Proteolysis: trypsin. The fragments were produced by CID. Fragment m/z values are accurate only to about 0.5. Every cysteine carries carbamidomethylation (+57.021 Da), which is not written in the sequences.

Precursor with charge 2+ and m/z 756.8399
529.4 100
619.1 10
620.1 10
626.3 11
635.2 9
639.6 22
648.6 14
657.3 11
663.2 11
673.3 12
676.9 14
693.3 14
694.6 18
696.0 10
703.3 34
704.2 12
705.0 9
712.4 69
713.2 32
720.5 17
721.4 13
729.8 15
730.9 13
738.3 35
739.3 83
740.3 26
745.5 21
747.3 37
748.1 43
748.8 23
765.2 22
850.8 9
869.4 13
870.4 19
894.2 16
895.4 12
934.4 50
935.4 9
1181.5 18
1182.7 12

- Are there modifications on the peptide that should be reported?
  No modifications to list.

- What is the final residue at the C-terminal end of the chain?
  The residue is alanine (A).

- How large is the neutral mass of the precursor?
  1511.665 Da [(m/z − 1.00728) × 2].

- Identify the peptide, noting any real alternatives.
  WGHLEAAETDANQA (prob. 99%)

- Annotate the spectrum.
  - 619.1: y6
- 748.1: y7
- 635.2: y12^2+
- 765.2: b7
- 894.2: b8
- 1181.5: b11
- 712.4: b13^2+

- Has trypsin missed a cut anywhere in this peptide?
  No site was missed.